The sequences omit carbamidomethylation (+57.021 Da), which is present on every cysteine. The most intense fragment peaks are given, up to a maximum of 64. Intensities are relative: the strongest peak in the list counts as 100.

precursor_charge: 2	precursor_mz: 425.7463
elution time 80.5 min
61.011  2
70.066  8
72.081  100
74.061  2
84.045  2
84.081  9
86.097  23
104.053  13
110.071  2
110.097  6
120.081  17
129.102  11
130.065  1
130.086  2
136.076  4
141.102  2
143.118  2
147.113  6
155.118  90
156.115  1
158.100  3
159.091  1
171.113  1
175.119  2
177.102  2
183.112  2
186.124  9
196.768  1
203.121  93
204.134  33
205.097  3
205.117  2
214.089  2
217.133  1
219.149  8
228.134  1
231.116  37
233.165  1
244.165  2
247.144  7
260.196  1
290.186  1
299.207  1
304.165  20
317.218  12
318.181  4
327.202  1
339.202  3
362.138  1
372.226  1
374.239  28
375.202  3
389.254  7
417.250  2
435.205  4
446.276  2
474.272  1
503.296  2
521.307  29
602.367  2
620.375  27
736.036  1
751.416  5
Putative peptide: VMVFGLGK
Match confidence: almost certain
Alternatives: none close
Precursor mass error: -0.2 ppm
Neutral mass: 849.478 Da
Assigned peaks:
72.08,imm V
84.08,imm K-NH3
86.10,imm L/I
104.05,imm M
120.08,imm F
129.10,y1-H2O
130.09,y1-NH3
143.12,int GL-CO
147.11,y1
171.11,int GL
177.10,int FG-CO
186.12,y2-H2O
203.12,a2
204.13,y2
205.10,int FG
219.15,int VF-CO
228.13,int GLG
231.12,b2
247.14,int VF
299.21,y3-H2O
304.17,int VFG
317.22,y3
318.18,int FGL
374.24,y4
375.20,int FGLG
417.25,int VFGL
435.21,int MVFG
521.31,y5
620.38,y6
751.42,y7

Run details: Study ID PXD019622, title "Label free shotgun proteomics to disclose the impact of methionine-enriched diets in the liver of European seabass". In terms of species, the sample is from Dicentrarchus labrax. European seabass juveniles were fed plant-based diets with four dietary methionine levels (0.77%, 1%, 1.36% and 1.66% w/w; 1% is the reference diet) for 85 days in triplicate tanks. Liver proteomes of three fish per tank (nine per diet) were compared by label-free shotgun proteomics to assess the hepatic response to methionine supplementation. Recorded for this sample: material: liver; time: 85 days of feeding. For digestion, trypsin was used. MS used: Q Exactive.